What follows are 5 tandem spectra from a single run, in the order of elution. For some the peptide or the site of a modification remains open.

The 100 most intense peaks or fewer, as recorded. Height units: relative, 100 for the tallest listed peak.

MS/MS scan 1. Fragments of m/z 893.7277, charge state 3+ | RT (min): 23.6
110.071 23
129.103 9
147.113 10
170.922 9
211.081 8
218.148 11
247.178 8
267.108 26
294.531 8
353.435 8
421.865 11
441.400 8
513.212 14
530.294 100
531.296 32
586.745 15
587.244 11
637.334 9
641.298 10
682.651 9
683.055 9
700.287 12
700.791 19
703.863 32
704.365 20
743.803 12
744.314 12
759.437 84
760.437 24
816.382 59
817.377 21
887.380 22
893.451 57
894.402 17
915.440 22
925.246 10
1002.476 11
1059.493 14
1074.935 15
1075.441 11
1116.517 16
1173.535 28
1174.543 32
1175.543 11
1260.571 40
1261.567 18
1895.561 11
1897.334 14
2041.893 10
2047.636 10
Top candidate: HEM[Oxidation]VKDEATDSGTSGGGSVGNDPNTAK isolated at M+2 0.99
Identified fragments:
mz,ion
147.113,y1
218.148,y2
530.294,y5
816.382,y8
915.440,y9
1002.476,y10
1059.493,y11
1116.517,y12
1173.535,y13
1260.571,y14
267.108,b2
513.212,b4
641.298,b5
586.745,b10^2
129.103,y1-18
700.287,b13-18^2
700.791,b13-17^2
743.803,b14-18^2
744.314,b14-17^2
887.380,p-17^3
110.071,Imm-H
531.296,y5+i
587.244,b10^2+i
1174.543,y13+i
1175.543,y13+2i
1261.567,y14+i

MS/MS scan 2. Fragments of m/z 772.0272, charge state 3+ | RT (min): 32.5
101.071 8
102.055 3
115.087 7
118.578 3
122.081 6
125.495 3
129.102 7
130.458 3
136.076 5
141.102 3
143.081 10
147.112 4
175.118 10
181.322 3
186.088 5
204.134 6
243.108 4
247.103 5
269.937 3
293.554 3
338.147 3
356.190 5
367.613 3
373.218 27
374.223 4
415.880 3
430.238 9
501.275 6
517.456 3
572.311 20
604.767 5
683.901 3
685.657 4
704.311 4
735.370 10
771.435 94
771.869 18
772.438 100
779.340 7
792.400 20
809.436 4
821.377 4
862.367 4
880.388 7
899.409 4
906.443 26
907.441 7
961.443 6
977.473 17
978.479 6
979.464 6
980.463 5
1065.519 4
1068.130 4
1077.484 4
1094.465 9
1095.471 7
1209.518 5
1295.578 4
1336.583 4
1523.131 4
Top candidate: AAAGANHGETVDGGQANGYAQPTR isolated at M+1 0.99
Identified fragments:
mz,ion
175.118,y1
373.218,y3
501.275,y4
572.311,y5
735.370,y6
792.400,y7
906.443,y8
977.473,y9
143.081,b2
779.340,b9
880.388,b10
979.464,b11
1094.465,b12
604.767,b14^2
1336.583,b15
704.311,b16^2
356.190,y3-17
1077.484,y22-17^2
862.367,b10-18
961.443,b11-18
115.087,a2
186.088,internal AN
243.108,internal GAN
101.071,Imm-Q
102.055,Imm-E
136.076,Imm-Y
374.223,y3+i
907.441,y8+i
978.479,y9+i
980.463,b11+i
1095.471,b12+i

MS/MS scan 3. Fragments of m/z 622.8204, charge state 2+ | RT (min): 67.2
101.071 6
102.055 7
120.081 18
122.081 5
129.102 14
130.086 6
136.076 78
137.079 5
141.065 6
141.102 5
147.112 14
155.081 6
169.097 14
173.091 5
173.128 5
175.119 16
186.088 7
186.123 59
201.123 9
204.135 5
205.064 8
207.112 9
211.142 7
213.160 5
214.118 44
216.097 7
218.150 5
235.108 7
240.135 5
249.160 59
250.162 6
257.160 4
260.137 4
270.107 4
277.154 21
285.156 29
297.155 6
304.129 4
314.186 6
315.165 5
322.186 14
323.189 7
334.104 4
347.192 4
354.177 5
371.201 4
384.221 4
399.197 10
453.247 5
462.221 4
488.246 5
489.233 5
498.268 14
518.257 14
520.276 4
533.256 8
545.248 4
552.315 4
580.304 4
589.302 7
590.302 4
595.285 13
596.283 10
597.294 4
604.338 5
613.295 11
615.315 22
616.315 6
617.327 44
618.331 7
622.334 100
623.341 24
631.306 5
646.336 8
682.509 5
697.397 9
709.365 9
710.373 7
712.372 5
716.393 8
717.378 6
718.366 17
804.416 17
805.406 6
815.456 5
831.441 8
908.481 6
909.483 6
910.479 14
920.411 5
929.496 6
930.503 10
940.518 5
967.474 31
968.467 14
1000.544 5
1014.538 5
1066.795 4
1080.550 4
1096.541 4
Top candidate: YLYSAIADEAK isolated at M+1 0.90
Identified fragments:
mz,ion
147.112,y1
218.150,y2
347.192,y3
462.221,y4
533.256,y5
646.336,y6
717.378,y7
804.416,y8
967.474,y9
1080.550,y10
277.154,b2
129.102,y1-18
130.086,y1-17
201.123,y2-17
315.165,y6-17^2
249.160,a2
102.055,Imm-E
136.076,Imm-Y
137.079,Imm-Y+i
250.162,a2+i

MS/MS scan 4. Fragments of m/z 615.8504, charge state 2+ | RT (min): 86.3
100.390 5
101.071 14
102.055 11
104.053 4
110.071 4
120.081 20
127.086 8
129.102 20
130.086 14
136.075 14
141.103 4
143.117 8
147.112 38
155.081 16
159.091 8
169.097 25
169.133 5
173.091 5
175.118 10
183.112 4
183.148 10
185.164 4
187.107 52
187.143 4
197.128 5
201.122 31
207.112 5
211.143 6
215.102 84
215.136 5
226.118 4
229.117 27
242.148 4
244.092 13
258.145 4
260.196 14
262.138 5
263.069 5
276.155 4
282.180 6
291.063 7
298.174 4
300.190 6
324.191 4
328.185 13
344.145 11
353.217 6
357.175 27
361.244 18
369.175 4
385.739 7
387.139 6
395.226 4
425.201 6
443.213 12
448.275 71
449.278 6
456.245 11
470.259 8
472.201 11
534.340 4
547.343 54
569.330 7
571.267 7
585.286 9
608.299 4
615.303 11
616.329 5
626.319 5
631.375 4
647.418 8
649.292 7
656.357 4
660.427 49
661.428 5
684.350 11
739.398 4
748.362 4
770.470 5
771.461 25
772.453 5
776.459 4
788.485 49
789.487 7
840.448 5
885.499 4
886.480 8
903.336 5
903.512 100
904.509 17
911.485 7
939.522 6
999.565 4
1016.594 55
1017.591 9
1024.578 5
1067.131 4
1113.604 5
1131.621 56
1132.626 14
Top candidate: VDLDQLVSTIK 0.99
Precursor mass error: -0.4 ppm
Identified fragments:
mz,ion
147.112,y1
260.196,y2
361.244,y3
448.275,y4
547.343,y5
660.427,y6
788.485,y7
903.512,y8
1016.594,y9
1131.621,y10
215.102,b2
328.185,b3
443.213,b4
571.267,b5
684.350,b6
129.102,y1-18
130.086,y1-17
770.470,y7-18
771.461,y7-17
385.739,y7-18^2
885.499,y8-18
886.480,y8-17
999.565,y9-17
1113.604,y10-18
425.201,b4-18
187.107,a2
300.190,a3
656.357,a6
187.143,internal TI-28
197.128,internal TI-18
201.122,internal DL-28
215.136,internal TI
229.117,internal DL
242.148,internal QL
244.092,internal DQ
344.145,internal DLD
357.175,internal LDQ
456.245,internal DQLV
470.259,internal LDQL
472.201,internal DLDQ
101.071,Imm-Q
449.278,y4+i
661.428,y6+i
789.487,y7+i
904.509,y8+i
1017.591,y9+i
1132.626,y10+i

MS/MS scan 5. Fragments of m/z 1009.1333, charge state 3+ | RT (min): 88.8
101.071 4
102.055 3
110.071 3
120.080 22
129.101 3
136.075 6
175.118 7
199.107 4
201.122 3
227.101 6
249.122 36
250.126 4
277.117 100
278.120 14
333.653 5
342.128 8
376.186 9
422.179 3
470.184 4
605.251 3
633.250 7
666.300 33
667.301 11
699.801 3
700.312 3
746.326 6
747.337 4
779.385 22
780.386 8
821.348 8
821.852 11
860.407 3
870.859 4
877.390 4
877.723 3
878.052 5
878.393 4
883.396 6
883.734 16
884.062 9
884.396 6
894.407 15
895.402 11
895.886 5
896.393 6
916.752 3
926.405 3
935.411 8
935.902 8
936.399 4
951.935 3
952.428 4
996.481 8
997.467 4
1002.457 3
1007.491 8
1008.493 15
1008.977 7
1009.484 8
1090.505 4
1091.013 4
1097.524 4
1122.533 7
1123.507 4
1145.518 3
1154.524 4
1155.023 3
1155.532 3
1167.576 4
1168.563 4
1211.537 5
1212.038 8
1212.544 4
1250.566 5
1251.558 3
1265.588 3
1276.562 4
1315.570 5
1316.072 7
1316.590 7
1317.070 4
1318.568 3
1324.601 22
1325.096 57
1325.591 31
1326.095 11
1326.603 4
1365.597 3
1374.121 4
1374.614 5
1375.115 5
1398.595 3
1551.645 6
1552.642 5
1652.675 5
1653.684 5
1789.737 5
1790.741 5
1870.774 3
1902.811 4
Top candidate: FEVPEDQYILHTGEDQDIDLPFSC[Carbamidomethyl]R isolated at M+2 0.75 or FEVPEDQ[Deamidated]YILHTGEDQDIDLPFSC[Carbamidomethyl]R isolated at M+1 0.25
Either deamidation, or the instrument picked a heavier isotope.
Identified fragments (first sequence):
mz,ion
175.118,y1
422.179,y3
666.300,y5
333.653,y5^2
779.385,y6
894.407,y7
1007.491,y8
1122.533,y9
1250.566,y10
1365.597,y11
1551.645,y13
1789.737,y15
951.935,y16^2
1211.537,y20^2
1324.601,y22^2
883.396,y22^3
1374.121,y23^2
277.117,b2
376.186,b3
877.390,y7-17
1145.518,y19-17^2
1315.570,y22-18^2
249.122,a2
1002.457,p-18^3
199.107,internal PE-28
227.101,internal PE
342.128,internal PED
470.184,internal PEDQ
633.250,internal PEDQY
746.326,internal PEDQYI
101.071,Imm-Q
102.055,Imm-E
110.071,Imm-H
120.080,Imm-F
136.075,Imm-Y
250.126,a2+i
278.120,b2+i
667.301,y5+i
780.386,y6+i
878.393,y7-17+i
883.734,y22^3+i
884.062,y22^3+2i
884.396,y22^3+3i
952.428,y16^2+i
1008.493,y8+i
1212.038,y20^2+i
1212.544,y20^2+2i
1316.072,y22-18^2+i
1325.096,y22^2+i
1325.591,y22^2+2i
1326.095,y22^2+3i
1374.614,y23^2+i
1375.115,y23^2+2i
1552.642,y13+i
1790.741,y15+i

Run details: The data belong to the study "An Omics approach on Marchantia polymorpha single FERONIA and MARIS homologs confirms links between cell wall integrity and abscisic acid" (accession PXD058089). The biological material was derived from Marchantia polymorpha. Recorded for this sample: run type: fraction series; material: thallus with rhizoids; pooled conditions: Tak-1, Tak-2, Mpfer-1, Mpmri-1; extract: strong cation exchange fractionation; fraction: SCX fraction 6. Protease: trypsin. Acquisition: HCD on Q Exactive Plus.